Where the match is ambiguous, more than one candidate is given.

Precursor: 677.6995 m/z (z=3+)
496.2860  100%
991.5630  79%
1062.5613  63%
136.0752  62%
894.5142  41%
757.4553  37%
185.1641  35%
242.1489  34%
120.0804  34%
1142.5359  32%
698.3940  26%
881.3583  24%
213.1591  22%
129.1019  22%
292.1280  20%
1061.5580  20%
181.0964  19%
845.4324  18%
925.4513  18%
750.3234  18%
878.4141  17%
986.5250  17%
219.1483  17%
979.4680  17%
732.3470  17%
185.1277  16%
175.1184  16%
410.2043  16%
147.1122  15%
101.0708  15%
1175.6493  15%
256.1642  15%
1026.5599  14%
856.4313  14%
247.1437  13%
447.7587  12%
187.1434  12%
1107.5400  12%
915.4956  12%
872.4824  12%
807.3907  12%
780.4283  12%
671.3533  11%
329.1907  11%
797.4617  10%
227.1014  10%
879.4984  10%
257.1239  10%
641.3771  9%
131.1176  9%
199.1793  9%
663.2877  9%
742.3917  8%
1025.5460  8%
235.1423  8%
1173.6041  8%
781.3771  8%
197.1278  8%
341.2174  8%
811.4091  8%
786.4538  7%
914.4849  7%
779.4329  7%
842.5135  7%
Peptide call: LQVAAGMANPSPPVGPALGQR (confidence 99%)
Modifications: none
Formula: C88H147N27O26S
Bond coverage: 11 of 20
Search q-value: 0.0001
Taxon: Vibrio cholerae
Precursor neutral mass: 2030.077 Da
Residues the ladder does not order: L1-Q2, A4-M7, P10-S11, P16-Q20
Identified fragments:
mz,ion
496.2860,y10 2+
991.5630,y10
894.5142,y9
242.1489,b2
698.3940,y7
175.1184,y1
101.0708,imm(Q)
1175.6493,y12
856.4313,b9
447.7587,y9 2+
780.4283,y8-NH3
671.3533,b7
797.4617,y8
641.3771,y6
742.3917,b8
341.2174,b3

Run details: Sample from Vibrio cholerae O1 biovar El Tor str. N16961. Co-immunoprecipitation proteomics to identify proteins binding the small protein VcdP in Vibrio cholerae. Wild-type cells carrying an empty vector control or a SPA-tagged VcdP over-expression plasmid were pulled down with anti-FLAG antibody, in three replicates each. The peptides result from digestion with trypsin. Acquisition details: instrument Q Exactive Plus, fragmentation HCD.